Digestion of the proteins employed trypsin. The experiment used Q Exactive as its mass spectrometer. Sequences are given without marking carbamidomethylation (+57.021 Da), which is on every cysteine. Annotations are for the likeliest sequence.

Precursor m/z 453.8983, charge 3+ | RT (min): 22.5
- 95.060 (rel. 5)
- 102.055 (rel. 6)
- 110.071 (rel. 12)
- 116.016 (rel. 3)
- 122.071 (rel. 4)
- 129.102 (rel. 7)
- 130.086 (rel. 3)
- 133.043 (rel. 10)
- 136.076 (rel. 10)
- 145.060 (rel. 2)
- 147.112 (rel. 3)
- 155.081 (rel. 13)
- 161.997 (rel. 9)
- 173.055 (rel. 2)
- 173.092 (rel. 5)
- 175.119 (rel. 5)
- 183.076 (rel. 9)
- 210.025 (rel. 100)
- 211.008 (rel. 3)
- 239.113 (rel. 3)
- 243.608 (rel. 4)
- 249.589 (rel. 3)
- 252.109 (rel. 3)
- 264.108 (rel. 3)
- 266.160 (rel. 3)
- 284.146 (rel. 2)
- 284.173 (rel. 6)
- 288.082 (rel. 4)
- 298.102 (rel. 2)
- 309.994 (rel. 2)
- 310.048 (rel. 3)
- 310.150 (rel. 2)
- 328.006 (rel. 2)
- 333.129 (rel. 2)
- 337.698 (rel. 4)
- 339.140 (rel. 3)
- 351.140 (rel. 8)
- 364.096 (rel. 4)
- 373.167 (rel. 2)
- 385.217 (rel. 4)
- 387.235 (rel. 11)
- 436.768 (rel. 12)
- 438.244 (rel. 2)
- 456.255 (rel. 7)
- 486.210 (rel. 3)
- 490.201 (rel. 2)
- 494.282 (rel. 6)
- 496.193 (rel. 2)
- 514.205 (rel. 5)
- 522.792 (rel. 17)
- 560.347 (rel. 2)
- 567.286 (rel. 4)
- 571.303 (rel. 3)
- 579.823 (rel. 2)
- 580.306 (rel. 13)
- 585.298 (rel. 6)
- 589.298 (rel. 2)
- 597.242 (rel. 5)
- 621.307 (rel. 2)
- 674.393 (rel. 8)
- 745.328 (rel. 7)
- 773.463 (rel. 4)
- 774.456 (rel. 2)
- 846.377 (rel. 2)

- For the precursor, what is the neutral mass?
  From (m/z − 1.00728) × 3 we get 1358.673 Da.

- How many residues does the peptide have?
  It has 12 residues.

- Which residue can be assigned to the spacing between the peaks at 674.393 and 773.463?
  Subtraction gives 99.070, which matches the residue mass of valine (V) (99.068).

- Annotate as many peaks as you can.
  102.06 is a1, 173.09 is a2, 175.12 is y1, 183.08 is b2-H2O, 288.08 is int(DGD), 298.10 is b3-H2O, 337.70 is y5^2+, 387.24 is y6^2+, 436.77 is y7^2+, 494.28 is y8^2+, 522.79 is y9^2+, 560.35 is y4, 571.30 is y10-H2O^2+, 580.31 is y10^2+, 674.39 is y5, 773.46 is y6

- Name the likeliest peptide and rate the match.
  EADGDVVNEKKR
ID confidence: firm

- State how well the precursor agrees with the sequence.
  A theoretical m/z of 453.9003 puts the error at -4.4 ppm.

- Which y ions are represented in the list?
  y1, y4, y5, y6, y7, y8, y9 and y10.

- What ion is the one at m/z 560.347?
  Peak m/z 560.347 -> y4: the last 4 residues (EKKR), charge 1+.